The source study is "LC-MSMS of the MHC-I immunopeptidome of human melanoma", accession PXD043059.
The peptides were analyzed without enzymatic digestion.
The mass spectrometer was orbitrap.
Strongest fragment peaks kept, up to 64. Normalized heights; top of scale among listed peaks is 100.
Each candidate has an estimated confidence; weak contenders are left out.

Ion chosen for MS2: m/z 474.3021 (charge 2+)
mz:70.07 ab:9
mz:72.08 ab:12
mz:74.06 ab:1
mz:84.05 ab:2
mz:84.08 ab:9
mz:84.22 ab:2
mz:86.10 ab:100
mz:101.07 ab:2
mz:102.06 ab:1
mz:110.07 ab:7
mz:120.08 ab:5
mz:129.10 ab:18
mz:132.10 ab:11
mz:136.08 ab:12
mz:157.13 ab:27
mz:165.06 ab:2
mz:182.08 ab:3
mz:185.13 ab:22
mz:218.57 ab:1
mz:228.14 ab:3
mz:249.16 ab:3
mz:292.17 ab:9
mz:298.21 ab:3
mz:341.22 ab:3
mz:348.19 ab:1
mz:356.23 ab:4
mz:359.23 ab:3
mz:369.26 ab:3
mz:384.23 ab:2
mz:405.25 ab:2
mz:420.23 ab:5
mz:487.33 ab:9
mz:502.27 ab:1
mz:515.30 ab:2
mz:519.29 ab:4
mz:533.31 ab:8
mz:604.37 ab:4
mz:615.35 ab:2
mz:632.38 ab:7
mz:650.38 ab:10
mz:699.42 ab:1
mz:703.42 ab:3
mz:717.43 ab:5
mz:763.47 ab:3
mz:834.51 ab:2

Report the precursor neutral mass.
Subtract 1.00728 from the m/z and multiply the result by 2: 946.590 Da.

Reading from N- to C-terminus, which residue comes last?
It is leucine or isoleucine (L/I).

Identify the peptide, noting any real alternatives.
LAIYKQVL
Confidence: 99%

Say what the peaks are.
72.08: imm(V)
84.05: imm(Q-NH3)
84.08: imm(K-NH3)
86.10: imm(L/I)
101.07: imm(Q)
132.10: y1
136.08: imm(Y)
157.13: a2
185.13: b2
228.14: int. QV
292.17: int. YK
298.21: b3
341.22: y3-H2O
348.19: int. AIY
356.23: int. KQV
359.23: y3
405.25: int. IYK
420.23: int. YKQ
487.33: y4
519.29: int. YKQV
533.31: int. IYKQ
650.38: y5
699.42: b6-H2O
717.43: b6
763.47: y6
834.51: y7

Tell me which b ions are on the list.
b2, b3 and b6.

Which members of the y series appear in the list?
y1, y3, y4, y5, y6 and y7.

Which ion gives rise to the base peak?
m/z 86.10 represents imm(L/I), namely the immonium ion of leucine or isoleucine.